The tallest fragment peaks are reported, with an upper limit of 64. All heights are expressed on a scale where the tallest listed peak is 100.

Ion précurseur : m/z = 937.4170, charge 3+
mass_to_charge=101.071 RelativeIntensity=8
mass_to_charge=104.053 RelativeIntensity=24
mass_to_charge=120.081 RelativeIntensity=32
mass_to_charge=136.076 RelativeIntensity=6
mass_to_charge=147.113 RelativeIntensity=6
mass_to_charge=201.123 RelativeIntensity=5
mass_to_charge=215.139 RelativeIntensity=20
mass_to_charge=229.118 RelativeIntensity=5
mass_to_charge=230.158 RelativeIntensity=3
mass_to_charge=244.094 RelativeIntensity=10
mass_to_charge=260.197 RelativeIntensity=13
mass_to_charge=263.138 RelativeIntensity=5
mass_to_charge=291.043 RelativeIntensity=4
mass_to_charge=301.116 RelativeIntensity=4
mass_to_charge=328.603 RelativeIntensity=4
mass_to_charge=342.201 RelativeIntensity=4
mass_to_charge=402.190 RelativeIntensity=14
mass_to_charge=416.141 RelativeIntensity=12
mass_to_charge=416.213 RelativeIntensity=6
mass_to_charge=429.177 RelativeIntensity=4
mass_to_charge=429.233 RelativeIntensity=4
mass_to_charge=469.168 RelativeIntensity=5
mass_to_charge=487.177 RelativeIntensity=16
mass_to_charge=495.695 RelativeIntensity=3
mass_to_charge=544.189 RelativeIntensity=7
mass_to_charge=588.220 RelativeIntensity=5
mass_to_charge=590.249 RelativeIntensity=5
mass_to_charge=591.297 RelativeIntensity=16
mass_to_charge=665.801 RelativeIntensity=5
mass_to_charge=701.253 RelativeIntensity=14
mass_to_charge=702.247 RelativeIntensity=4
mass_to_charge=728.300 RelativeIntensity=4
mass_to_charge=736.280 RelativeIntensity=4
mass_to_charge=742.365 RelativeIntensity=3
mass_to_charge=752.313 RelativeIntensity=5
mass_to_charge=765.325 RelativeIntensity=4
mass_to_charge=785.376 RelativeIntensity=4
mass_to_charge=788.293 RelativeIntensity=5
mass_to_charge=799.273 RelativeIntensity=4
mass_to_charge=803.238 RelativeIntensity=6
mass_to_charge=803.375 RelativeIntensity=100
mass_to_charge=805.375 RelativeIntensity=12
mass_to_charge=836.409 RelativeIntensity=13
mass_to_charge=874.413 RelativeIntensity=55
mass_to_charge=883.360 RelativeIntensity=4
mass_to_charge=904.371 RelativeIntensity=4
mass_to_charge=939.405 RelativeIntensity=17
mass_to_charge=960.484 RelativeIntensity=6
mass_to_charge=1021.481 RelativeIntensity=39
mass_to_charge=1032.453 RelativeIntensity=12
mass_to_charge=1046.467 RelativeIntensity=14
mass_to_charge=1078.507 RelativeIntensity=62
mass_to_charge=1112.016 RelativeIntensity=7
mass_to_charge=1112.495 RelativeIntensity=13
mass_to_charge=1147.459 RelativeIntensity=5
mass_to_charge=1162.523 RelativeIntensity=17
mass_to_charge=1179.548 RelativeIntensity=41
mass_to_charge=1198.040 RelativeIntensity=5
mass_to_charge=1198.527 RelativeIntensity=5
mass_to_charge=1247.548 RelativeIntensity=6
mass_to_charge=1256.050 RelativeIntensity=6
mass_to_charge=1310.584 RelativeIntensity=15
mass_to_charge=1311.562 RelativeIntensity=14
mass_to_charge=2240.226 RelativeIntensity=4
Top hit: GDQDATMSILDISMMTGFAPDTDDLK plus a sodium ion in place of a proton (+21.982 Da), site not determined
Probability: 90%
From protein: Complement C3 (C3, P01024) | Location: 1394-1419 | Taxon: Homo sapiens
Annotated peaks:
147.113,y1
260.197,y2
591.297,y5
803.375,y7
402.190,y7 2+
874.413,y8
1021.481,y9
1078.507,y10
1179.548,y11
1310.584,y12
1162.523,y21 2+
1198.040,y22 2+
301.116,b3
416.141,b4
487.177,b5
588.220,b6
1032.453,b10
469.168,b5-H2O
701.253,b7-H2O
788.293,b8-H2O
201.123,int(SI)
229.118,int(DL)
244.094,int(DQ)
544.189,int(PDTDD)
101.071,immonium Q
104.053,immonium M
120.081,immonium F

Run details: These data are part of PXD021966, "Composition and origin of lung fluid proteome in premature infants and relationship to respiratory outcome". Species: Homo sapiens. Experimental condition: material: tracheal aspirate; clinical group: intubated premature infant with lung injury. Cleaved with trypsin. The peptide ions were fragmented by HCD; the mass spectrometer was Q Exactive.